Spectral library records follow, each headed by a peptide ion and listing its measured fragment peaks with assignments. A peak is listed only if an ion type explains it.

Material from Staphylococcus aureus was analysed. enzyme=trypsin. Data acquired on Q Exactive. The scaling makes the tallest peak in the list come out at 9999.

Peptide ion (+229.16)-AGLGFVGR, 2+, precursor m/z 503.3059
1. 112.0871 (1719) imm(R-NH3)
2. 120.0809 (4223) imm(F)
3. 158.0922 (3088) y(1)-NH3
4. 175.1188 (6474) y(1)
5. 205.0970 (355) internal GF
6. 215.1136 (2575) y(2)-NH3
7. 230.1699 (8515) tag ion
8. 232.1402 (916) y(2)
9. 273.2120 (1466) a(1)
10. 301.2068 (1722) b(1)
11. 314.1818 (1152) y(3)-NH3
12. 331.2078 (485) y(3)
13. 358.2282 (1576) b(2)
14. 375.2027 (511) internal GLGF
15. 443.3170 (1210) a(3)
16. 471.3124 (1991) b(3)
17. 478.2763 (362) y(4)
18. 518.2726 (433) y(5)-NH3
19. 528.3338 (8124) b(4)
20. 535.2978 (1518) y(5)
21. 647.4071 (5029) a(5)
22. 648.3796 (663) y(6)
23. 675.4016 (9999) b(5)
24. 688.3773 (457) y(7)-NH3
25. 705.4034 (3640) y(7)
26. 746.4746 (1169) a(6)
27. 774.4704 (2362) b(6)
28. 831.4871 (820) b(7)
Confidence in the match: 99%

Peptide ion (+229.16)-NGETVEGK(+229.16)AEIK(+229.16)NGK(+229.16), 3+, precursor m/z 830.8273
1. 230.1698 (9999) tag ion
2. 316.2177 (547) a(1)
3. 344.2125 (2015) b(1)
4. 376.2752 (816) y(1)
5. 401.2342 (656) b(2)
6. 433.2963 (1434) y(2)
7. 502.2818 (485) a(3)
8. 530.2764 (2138) b(3)
9. 547.3395 (1895) y(3)
10. 631.3241 (1430) b(4)
11. 702.3951 (428) a(5)
12. 730.3911 (1113) b(5)
13. 824.8223 (3383) parent-H2O+++
14. 859.4344 (2428) b(6)
15. 904.5961 (2396) y(4)
16. 1017.6802 (3003) y(5)
17. 1146.7208 (519) y(6)
18. 1217.7605 (1518) y(7)
19. 1245.7163 (422) a(8)
20. 1273.7146 (1854) b(8)
21. 1316.7606 (368) a(9)
22. 1344.7490 (1286) b(9)
23. 1445.7957 (676) a(10)
24. 1473.7919 (2369) b(10)
25. 1575.0165 (433) y(8)
26. 1586.8763 (1079) b(11)
27. 1632.0439 (4388) y(9)
28. 1761.0795 (1452) y(10)
29. 1860.1511 (983) y(11)
30. 1916.1290 (369) a(12)
31. 1944.1337 (1200) b(12)
32. 1961.1936 (2819) y(12)
33. 2058.1743 (1373) b(13)
34. 2090.2363 (443) y(13)
35. 2115.1904 (646) b(14)
36. 2147.2595 (2271) y(14)
Confidence in the match: 99%

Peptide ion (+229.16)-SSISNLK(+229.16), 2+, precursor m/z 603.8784
1. 201.1234 (160) internal SI
2. 230.1703 (9999) tag ion
3. 289.2074 (1122) a(1)
4. 317.2022 (2744) b(1)
5. 376.2403 (1023) a(2)
6. 376.2759 (4829) y(1)
7. 386.2236 (487) b(2)-H2O
8. 404.2343 (3835) b(2)
9. 489.3240 (2040) a(3)
10. 489.3606 (1931) y(2)
11. 499.3088 (435) b(3)-H2O
12. 517.3188 (2600) b(3)
13. 586.3401 (200) b(4)-H2O
14. 586.3824 (289) y(3)-NH3
15. 690.4382 (4621) y(4)
16. 700.3807 (621) b(5)-H2O
17. 718.3932 (4196) b(5)
18. 803.5171 (1053) y(5)
19. 831.4768 (2656) b(6)
20. 872.5411 (180) y(6)-H2O
21. 890.5520 (2522) y(6)
Confidence in the match: 99%

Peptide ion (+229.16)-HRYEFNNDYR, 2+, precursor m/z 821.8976
1. 110.0718 (178) imm(H)
2. 112.0871 (310) imm(R-NH3)
3. 136.0756 (771) imm(Y)
4. 158.0924 (493) y(1)-NH3
5. 175.1189 (2226) y(1)
6. 230.1700 (1770) tag ion
7. 321.1555 (646) y(2)-NH3
8. 338.1819 (9999) y(2)
9. 339.2325 (229) a(1)
10. 367.2288 (579) b(1)
11. 506.3024 (345) b(2)-NH3
12. 523.3286 (287) b(2)
13. 658.3967 (138) a(3)
14. 669.3653 (259) b(3)-NH3
15. 798.4073 (422) b(4)-NH3
16. 813.3896 (806) parent-NH3++
17. 815.4338 (322) b(4)
18. 828.3628 (300) y(6)
19. 1059.5159 (168) b(6)-NH3
20. 1076.5460 (214) b(6)
21. 1120.4702 (246) y(8)
22. 1173.5569 (155) b(7)-NH3
23. 1288.5931 (827) b(8)-NH3
24. 1305.6160 (2318) b(8)
Confidence in the match: 99%

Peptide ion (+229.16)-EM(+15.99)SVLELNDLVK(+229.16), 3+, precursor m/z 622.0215
1. 102.0553 (1567) imm(E)
2. 202.0820 (254) internal ND-CO
3. 215.1388 (686) internal LE-CO
4. 225.1232 (426) internal LE-H2O
5. 228.1340 (538) internal LN
6. 230.0770 (994) internal ND
7. 230.1700 (1836) tag ion
8. 243.1338 (1618) internal LE
9. 343.1609 (1742) internal LND
10. 359.2124 (562) b(1)
11. 376.2753 (9999) y(1)
12. 472.2034 (223) internal ELND
13. 475.3438 (9511) y(2)
14. 506.2477 (828) b(2)
15. 529.2814 (624) b(3)-CH4SO
16. 565.2851 (299) a(3)
17. 575.2686 (835) b(3)-H2O
18. 588.4275 (3125) y(3)
19. 593.2797 (2588) b(3)
20. 628.3495 (1507) b(4)-CH4SO
21. 664.3528 (2544) a(4)
22. 674.3370 (1291) b(4)-H2O
23. 692.3479 (7065) b(4)
24. 703.4540 (2174) y(4)
25. 741.4332 (1654) b(5)-CH4SO
26. 777.4366 (347) a(5)
27. 800.4710 (485) y(5)-NH3
28. 805.4313 (4819) b(5)
29. 817.4970 (1907) y(5)
30. 870.4757 (2805) b(6)-CH4SO
31. 906.4800 (456) a(6)
32. 930.5811 (333) y(6)
33. 934.4745 (6811) b(6)
34. 983.5617 (319) b(7)-CH4SO
35. 1047.5575 (588) b(7)
36. 1212.6301 (846) b(9)-CH4SO
37. 1259.5990 (182) b(9)-NH3
38. 1276.6261 (958) b(9)
Confidence in the match: 99%

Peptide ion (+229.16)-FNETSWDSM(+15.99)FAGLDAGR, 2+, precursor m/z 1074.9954
1. 112.0874 (672) imm(R-NH3)
2. 120.0810 (793) imm(F)
3. 158.0925 (943) y(1)-NH3
4. 175.1191 (2318) y(1)
5. 215.1139 (649) y(2)-NH3
6. 230.1702 (7253) tag ion
7. 232.1402 (475) y(2)
8. 286.1526 (500) y(3)-NH3
9. 303.1776 (9999) y(3)
10. 349.2438 (1535) a(1)
11. 377.2386 (2303) b(1)
12. 401.1783 (428) y(4)-NH3
13. 418.2047 (797) y(4)
14. 463.2830 (550) a(2)
15. 491.2813 (1581) b(2)
16. 588.3106 (872) y(6)
17. 592.3289 (1547) a(3)
18. 620.3241 (2951) b(3)
19. 659.3463 (733) y(7)
20. 693.3771 (604) a(4)
21. 721.3711 (1848) b(4)
22. 780.4093 (417) a(5)
23. 790.3935 (795) b(5)-H2O
24. 806.4151 (784) y(8)
25. 808.4041 (1685) b(5)
26. 889.4519 (498) y(9)-CH4SO
27. 966.4876 (849) a(6)
28. 976.4836 (4614) y(10)-CH4SO
29. 994.4803 (773) b(6)
30. 1042.9982 (2099) parent-CH4SO++
31. 1091.5100 (780) y(11)-CH4SO
32. 1109.5095 (3119) b(7)
33. 1196.5419 (664) b(8)
34. 1279.5778 (578) b(9)-CH4SO
35. 1364.6176 (598) y(13)-CH4SO
36. 1426.6479 (452) b(10)-CH4SO
37. 1465.6738 (599) y(14)-CH4SO
38. 1782.8074 (436) b(14)-CH4SO
Confidence in the match: 99%